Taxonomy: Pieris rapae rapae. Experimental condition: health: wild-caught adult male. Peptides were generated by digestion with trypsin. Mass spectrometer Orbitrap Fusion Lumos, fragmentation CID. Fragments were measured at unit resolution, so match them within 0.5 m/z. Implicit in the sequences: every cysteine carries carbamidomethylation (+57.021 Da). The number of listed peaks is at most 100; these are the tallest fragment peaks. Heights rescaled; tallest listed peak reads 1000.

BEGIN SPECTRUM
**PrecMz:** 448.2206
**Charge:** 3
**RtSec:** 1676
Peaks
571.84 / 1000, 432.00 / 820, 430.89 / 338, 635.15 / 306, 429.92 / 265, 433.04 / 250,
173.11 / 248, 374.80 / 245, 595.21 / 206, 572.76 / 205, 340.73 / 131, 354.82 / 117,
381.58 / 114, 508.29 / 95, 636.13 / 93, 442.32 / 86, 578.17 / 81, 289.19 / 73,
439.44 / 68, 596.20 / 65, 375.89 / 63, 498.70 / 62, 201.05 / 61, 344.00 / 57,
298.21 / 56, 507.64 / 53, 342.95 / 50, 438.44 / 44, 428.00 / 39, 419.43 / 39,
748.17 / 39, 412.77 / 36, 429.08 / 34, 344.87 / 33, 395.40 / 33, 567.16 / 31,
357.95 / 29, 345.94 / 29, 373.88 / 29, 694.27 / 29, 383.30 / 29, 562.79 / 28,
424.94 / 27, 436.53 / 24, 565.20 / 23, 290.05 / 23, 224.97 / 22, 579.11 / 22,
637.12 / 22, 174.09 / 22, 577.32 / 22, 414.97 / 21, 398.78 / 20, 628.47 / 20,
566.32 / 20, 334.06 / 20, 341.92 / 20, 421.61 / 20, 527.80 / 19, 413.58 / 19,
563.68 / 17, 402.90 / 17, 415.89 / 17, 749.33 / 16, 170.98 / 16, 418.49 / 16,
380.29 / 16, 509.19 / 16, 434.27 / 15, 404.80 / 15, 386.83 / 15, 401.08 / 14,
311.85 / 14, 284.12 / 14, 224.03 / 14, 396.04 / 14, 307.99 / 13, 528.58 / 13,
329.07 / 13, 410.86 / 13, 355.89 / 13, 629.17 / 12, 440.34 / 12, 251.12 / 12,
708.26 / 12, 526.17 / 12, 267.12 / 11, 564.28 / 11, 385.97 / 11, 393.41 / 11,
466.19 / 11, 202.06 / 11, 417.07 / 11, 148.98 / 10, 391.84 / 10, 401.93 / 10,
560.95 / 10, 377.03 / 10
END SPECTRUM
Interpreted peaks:
289.19  y3 +GGR
578.17  y5 +EC
635.15  y6 +G
374.80  y7^2 +L
507.64  y9^2 +EH
571.84  y10^2 +K
381.58  y10^3
201.05  b2 +SI
595.21  b5 +KEH
354.82  b6^2 +L
383.30  b7^2 +G
173.11  a2
442.32  precursor-H2O^3
579.11  y5+i
596.20  b5+i
636.13  y6+i
First choice: SIKEHLGECGGR (99%)
Modifications: only the fixed ones; Formula: C54H91N19O19S; Calculated monoisotopic mass: 1341.6459 Da; Precursor error: -4.4 ppm; Matched intensity: 42%; Bonds covered: 6 of 11; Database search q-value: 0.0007